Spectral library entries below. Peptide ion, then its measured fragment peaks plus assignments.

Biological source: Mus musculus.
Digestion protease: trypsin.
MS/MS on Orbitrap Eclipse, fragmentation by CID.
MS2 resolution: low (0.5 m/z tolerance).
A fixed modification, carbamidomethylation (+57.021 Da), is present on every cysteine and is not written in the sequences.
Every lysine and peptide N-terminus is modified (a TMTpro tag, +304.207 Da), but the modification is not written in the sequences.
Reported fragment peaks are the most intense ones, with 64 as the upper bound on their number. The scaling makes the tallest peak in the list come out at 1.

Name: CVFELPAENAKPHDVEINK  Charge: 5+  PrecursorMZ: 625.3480
- 277.14, 0.01
- 283.21, 0.01
- 356.35, 0.03
- 420.84, 0.08
- 421.75, 0.01
- 451.51, 0.06 y1
- 452.61, 0.01 y1 isotope
- 465.23, 0.01
- 477.50, 0.08
- 539.15, 0.02
- 543.55, 0.23
- 544.18, 0.02
- 550.10, 0.01
- 563.42, 0.02
- 564.50, 0.07 b2
- 565.43, 0.04
- 571.88, 0.09
- 574.14, 0.01
- 589.86, 0.02
- 590.34, 0.01
- 604.62, 0.01
- 605.21, 0.01
- 607.87, 0.02
- 612.65, 0.01
- 616.42, 0.02
- 640.46, 0.02
- 668.28, 0.04
- 669.17, 0.03
- 670.65, 0.03
- 692.12, 0.03
- 703.64, 0.02
- 711.38, 0.01
- 712.34, 0.03
- 718.59, 0.06
- 723.71, 0.02
- 724.36, 1.00 y14+++
- 725.34, 0.09
- 762.01, 0.09 y15+++
- 799.46, 0.03
- 805.14, 0.11 y16+++
- 815.85, 0.02
- 816.47, 0.02
- 840.58, 0.15 b4
- 841.57, 0.04 b4 isotope
- 853.85, 0.09 b17+++
- 861.06, 0.02
- 953.69, 0.05 b5
- 954.61, 0.02 b5 isotope
Confidence: 0.99

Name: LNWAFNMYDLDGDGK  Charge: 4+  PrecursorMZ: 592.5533
- 254.67, 0.23
- 331.77, 0.26
- 334.99, 0.12
- 340.91, 0.14
- 359.63, 0.19
- 389.26, 0.16
- 395.53, 1.00
- 432.83, 0.64
- 446.44, 0.25
- 451.49, 0.69 y1
- 468.94, 0.33
- 469.73, 0.14
- 505.26, 0.15
- 507.20, 0.17
- 508.86, 0.99
- 525.25, 0.14
- 525.95, 0.34
- 526.67, 0.35
- 527.69, 0.17
- 532.50, 0.14 b2
- 535.99, 0.20
- 536.50, 0.13
- 543.73, 0.14
- 548.80, 0.16
- 556.91, 0.12
- 563.33, 0.24
- 564.37, 0.26
- 570.98, 0.15
- 574.66, 0.16
- 575.59, 0.13
- 579.38, 0.97
- 581.76, 0.20
- 583.96, 0.32
- 584.90, 0.15
- 614.83, 0.14
- 620.97, 0.32
- 639.79, 0.22
- 640.42, 0.13
- 664.10, 0.12
- 673.17, 0.37 b8++
- 679.57, 0.13
- 680.51, 0.17 y4
- 716.70, 0.13 y10++
- 718.55, 0.26 b3
- 721.71, 0.42 b9-H2O++
- 730.44, 0.25 b9++
- 731.00, 0.12
- 733.71, 0.21
- 734.51, 0.15
- 744.13, 0.22
- 752.58, 0.16
- 753.45, 0.14
- 754.46, 0.13
- 763.46, 0.12
- 772.49, 0.28 b4-NH3
- 777.54, 0.12
- 781.15, 0.19
- 781.97, 0.15
- 787.11, 0.24 b10++
- 787.60, 0.12
- 788.01, 0.12
- 789.51, 0.36 b4
- 790.23, 0.64 y11++
- 864.64, 0.12
Confidence: 0.99

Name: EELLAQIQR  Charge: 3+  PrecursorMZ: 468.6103
- 175.09, 0.12
- 200.12, 0.08
- 242.18, 0.02
- 263.66, 0.05
- 272.76, 0.07 y4++
- 286.23, 0.02
- 299.76, 0.07
- 303.21, 0.33 y2
- 304.22, 0.02
- 308.28, 0.32 y5++
- 308.96, 0.01
- 313.22, 0.02
- 338.72, 0.14
- 356.39, 0.09
- 364.84, 0.32 y6++
- 370.45, 0.01
- 381.32, 0.02
- 386.32, 0.05 b4-H2O++
- 394.52, 0.05
- 395.38, 1.00 b4++
- 397.09, 0.01
- 399.52, 0.02
- 404.68, 0.02
- 412.28, 0.02
- 416.48, 0.42 y3
- 419.02, 0.03
- 421.66, 0.05 y7++
- 430.08, 0.01
- 430.92, 0.95 b5++
- 439.36, 0.01
- 440.34, 0.05
- 451.41, 0.01
- 454.64, 0.02
- 456.99, 0.03
- 460.26, 0.02
- 494.96, 0.20 b6++
- 526.47, 0.01
- 527.52, 0.03 y4-NH3
- 537.44, 0.01
- 537.92, 0.01
- 544.58, 0.62 y4
- 546.16, 0.01
- 551.55, 0.59 b7++
- 553.36, 0.01
- 562.36, 0.01
- 563.51, 0.19 b2
- 598.58, 0.13 y5-NH3
- 615.60, 0.91 y5 or b8++
- 617.42, 0.01
- 658.35, 0.03
- 675.47, 0.04
- 676.62, 0.94 b3
- 678.07, 0.03
- 702.49, 0.01
- 711.50, 0.02
- 728.49, 0.14 y6
- 729.11, 0.01
- 729.55, 0.02
- 789.53, 0.35 b4
- 790.24, 0.03
- 790.67, 0.04
- 860.65, 0.07 b5
- 861.46, 0.01 b5 isotope
- 988.77, 0.09 b6
Confidence: 0.99

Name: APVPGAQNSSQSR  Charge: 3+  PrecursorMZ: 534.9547
- 226.13, 0.03
- 237.22, 0.02
- 262.13, 0.07 y2
- 335.21, 0.03
- 354.20, 0.11
- 364.00, 0.09 b5++
- 376.32, 0.05 b1
- 383.87, 0.03
- 389.49, 0.02
- 390.25, 0.03 y3
- 399.34, 0.15 b6++
- 439.42, 0.03 y8++
- 451.31, 0.02
- 463.54, 0.04
- 468.25, 0.04
- 477.54, 0.09 y4
- 490.33, 0.03
- 493.11, 0.02
- 496.18, 0.03
- 498.13, 0.03
- 499.67, 0.09
- 502.14, 0.07
- 504.47, 0.03
- 505.21, 0.04
- 506.00, 0.03
- 507.84, 0.39
- 508.96, 0.04
- 512.73, 0.04
- 513.95, 0.14
- 516.55, 1.00 y10++
- 517.93, 0.03
- 519.66, 0.03
- 520.57, 0.15 b8++
- 523.05, 0.09
- 523.69, 0.13
- 524.34, 0.03
- 524.92, 0.04
- 525.71, 0.06
- 526.45, 0.07
- 527.74, 0.03
- 528.77, 0.04
- 564.23, 0.30 y5 or b9++
- 571.52, 0.04
- 572.58, 0.99 b3
- 574.10, 0.03
- 583.83, 0.03
- 598.26, 0.04
- 659.53, 0.04
- 660.17, 0.02
- 661.39, 0.05
- 671.63, 0.05
- 678.49, 0.15 y6
- 721.74, 0.37
- 724.04, 0.03
- 726.49, 0.04 b5
- 752.39, 0.04
- 753.13, 0.02
- 770.49, 0.03
- 789.34, 0.03
- 797.47, 0.03 b6
- 806.46, 0.11 y7
- 807.52, 0.03 y7 isotope
- 934.46, 0.03 y9
- 1031.64, 0.03 y10
Confidence: 0.99

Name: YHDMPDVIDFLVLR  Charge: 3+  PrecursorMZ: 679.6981
- 213.14, 0.04
- 247.13, 0.06
- 288.40, 0.05 y2
- 289.05, 0.04
- 303.27, 0.10 b2++
- 312.14, 0.04
- 318.37, 0.07
- 324.56, 0.04
- 360.90, 1.00 b3++
- 387.29, 0.05 y3
- 388.25, 0.04
- 412.44, 0.16
- 425.49, 0.05
- 426.52, 0.64 b4++
- 451.49, 0.06
- 468.34, 0.11 b1
- 475.14, 0.06
- 500.46, 0.08 y4
- 521.54, 0.04
- 532.58, 0.51 b6++
- 557.00, 0.07
- 568.06, 0.07
- 573.17, 0.04
- 582.15, 0.50 b7++
- 594.03, 0.42 y10++
- 594.66, 0.43
- 605.49, 0.07 b2
- 624.31, 0.05
- 638.74, 0.20 b8++
- 644.59, 0.24
- 645.59, 0.25
- 647.50, 0.12 y5
- 648.38, 0.07
- 659.77, 0.16 y11++
- 663.59, 0.05
- 671.00, 0.08
- 695.90, 0.07 b9++
- 696.50, 0.10
- 714.49, 0.15
- 715.54, 0.21
- 720.46, 0.17 b3
- 721.35, 0.06 b3 isotope
- 762.53, 0.23 y6
- 763.53, 0.16
- 769.48, 0.04 b10++
- 826.42, 0.08
- 851.53, 0.66 b4
- 852.62, 0.26 b4 isotope
- 875.68, 0.45 b12++ or y7
- 876.74, 0.19
- 928.76, 0.05
- 939.61, 0.06
- 941.51, 0.05
- 974.67, 0.17 y8
- 975.74, 0.09 y8 isotope
- 1040.69, 0.04
- 1041.80, 0.15
- 1089.75, 0.11 y9
- 1090.69, 0.04 y9 isotope
- 1111.88, 0.05
- 1112.80, 0.22
- 1129.84, 0.08
- 1186.79, 0.47 y10
- 1187.81, 0.50
Confidence: 0.99